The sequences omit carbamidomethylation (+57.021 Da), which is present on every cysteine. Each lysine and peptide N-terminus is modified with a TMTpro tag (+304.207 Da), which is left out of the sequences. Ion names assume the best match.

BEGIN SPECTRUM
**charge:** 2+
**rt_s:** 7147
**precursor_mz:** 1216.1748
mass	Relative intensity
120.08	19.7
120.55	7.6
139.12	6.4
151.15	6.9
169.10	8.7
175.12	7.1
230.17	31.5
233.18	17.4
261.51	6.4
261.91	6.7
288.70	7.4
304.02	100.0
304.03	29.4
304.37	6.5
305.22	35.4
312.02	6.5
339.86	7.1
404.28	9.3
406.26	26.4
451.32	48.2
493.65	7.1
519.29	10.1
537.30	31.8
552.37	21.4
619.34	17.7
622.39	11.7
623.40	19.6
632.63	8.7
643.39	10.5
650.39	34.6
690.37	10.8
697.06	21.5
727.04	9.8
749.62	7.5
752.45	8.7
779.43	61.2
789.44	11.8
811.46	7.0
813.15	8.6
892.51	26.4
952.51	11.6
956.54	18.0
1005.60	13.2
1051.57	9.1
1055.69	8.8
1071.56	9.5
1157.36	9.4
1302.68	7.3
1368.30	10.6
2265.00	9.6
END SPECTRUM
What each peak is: 451.32 (y1 +K), 552.37 (y2 +T), 623.40 (y3 +A), 752.45 (y4 +E), 956.54 (y6 +GF), 1071.56 (y7 +D), 406.26 (b1 +T), 537.30 (b2 +M), 650.39 (b3 +L), 779.43 (b4 +E), 892.51 (b5 +L), 1005.60 (b6 +L), 519.29 (b2-H2O), 622.39 (a3), 120.08 (imm. F), 305.22 (cleaved tag)
Putative peptide: TMLELLNQLDGFEATK
Posterior probability: 99%
Modified residues: only the fixed ones | Calculated monoisotopic mass: 2430.3325 Da | Error: +1.0 ppm | Explained intensity: 47% | Protein: 26S proteasome regulatory subunit 8 (Psmc5, P62198) | Residues: 272-287 | Organism: Rattus norvegicus | Neutral mass: 2430.335 Da | Order not fixed by the main ion series: N7-L9, G11-F12

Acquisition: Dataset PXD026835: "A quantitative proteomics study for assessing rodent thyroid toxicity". The sample material stems from Rattus norvegicus. Experimental condition: strain: Wistar (RjHan:WI), male; material: liver; fraction: 1. Proteins were digested with trypsin. The peptide ions were fragmented by HCD; the mass spectrometer was Q Exactive HF.